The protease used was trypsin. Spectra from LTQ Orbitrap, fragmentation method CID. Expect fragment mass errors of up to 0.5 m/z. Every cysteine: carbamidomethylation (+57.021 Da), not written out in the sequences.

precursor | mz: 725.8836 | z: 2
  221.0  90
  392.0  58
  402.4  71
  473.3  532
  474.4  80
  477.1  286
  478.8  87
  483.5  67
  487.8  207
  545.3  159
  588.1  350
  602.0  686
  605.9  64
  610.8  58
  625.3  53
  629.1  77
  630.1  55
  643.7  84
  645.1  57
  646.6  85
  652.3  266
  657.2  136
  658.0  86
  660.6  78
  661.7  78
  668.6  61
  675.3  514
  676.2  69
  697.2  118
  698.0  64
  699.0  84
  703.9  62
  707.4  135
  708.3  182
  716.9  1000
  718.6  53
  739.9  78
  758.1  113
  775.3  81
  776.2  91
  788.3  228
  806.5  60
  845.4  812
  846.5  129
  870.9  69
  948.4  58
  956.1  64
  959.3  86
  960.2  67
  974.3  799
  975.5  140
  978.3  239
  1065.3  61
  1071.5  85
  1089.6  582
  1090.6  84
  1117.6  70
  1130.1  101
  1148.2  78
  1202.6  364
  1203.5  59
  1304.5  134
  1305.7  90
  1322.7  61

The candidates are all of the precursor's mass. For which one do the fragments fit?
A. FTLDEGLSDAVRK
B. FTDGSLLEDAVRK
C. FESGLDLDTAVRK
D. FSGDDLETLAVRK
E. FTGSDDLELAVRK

The peptide is FTLDEGLSDAVRK (A). Matched ions (b and y): 19 for A, 10 for B, 7 for C, 6 for D and 8 for E.

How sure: secure
Peak annotations: p-H2O++ at 716.9; y8 at 845.4; y9 at 974.3; y11++ at 602.0; y10 at 1089.6; y4 at 473.3; y6 at 675.3; y11 at 1202.6; y5 at 588.1; b4 at 477.1; y12++ at 652.3; b9 at 978.3; y7 at 788.3; y9++ at 487.8; y10++ at 545.3; y6-H2O at 657.2; b12 at 1304.5; y8 M+1 at 846.5; b7-H2O at 758.1; b7 at 776.2; a2 at 221.0; b12 M+1 at 1305.7; y9-H2O++ at 478.8; y10-H2O at 1071.5; y10 M+1 at 1090.6; y4 M+1 at 474.4; y3 at 402.4; y6 M+1 at 676.2; y11 M+1 at 1203.5; b6-H2O at 645.1